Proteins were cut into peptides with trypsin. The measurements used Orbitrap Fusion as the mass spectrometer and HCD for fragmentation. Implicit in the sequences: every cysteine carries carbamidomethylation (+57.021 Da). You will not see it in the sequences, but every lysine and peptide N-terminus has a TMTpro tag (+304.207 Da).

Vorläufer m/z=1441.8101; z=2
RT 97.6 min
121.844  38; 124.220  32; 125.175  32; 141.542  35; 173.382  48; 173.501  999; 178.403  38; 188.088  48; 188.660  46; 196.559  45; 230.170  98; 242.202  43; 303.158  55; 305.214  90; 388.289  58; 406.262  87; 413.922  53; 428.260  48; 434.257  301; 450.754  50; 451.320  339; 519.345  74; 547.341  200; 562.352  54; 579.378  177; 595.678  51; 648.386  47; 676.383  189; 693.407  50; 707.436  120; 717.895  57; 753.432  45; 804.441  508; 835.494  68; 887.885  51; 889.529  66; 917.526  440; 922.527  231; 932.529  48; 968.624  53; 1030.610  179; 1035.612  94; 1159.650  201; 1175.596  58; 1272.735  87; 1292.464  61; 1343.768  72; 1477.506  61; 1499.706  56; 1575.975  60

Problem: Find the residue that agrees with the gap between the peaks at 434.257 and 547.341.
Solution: The gap amounts to 113.084; the matching residue is leucine or isoleucine (L/I) at residue mass 113.084.

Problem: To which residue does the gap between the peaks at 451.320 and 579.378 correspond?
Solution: The two peaks differ by 128.058; this matches glutamine (Q), residue mass 128.059.

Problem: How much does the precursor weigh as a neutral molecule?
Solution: Mass (neutral) 2881.606 Da, computed as (m/z − 1.00728) × 2.

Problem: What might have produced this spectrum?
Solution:
- EIEQLIELANYQVLSQQQK: 0.99

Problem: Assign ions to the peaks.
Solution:
- 305.214: intact tag
- 406.262: a1
- 434.257: b1
- 451.320: y1
- 519.345: a2
- 547.341: b2
- 562.352: y2-NH3
- 579.378: y2
- 648.386: a3
- 676.383: b3
- 707.436: y3
- 804.441: b4
- 835.494: y4
- 889.529: a5
- 917.526: b5
- 922.527: y5
- 1030.610: b6
- 1035.612: y6
- 1159.650: b7
- 1272.735: b8
- 1343.768: b9

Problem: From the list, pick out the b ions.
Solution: b1, b2, b3, b4, b5, b6, b7, b8 and b9.

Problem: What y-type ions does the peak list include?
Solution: y1, y2, y3, y4, y5 and y6.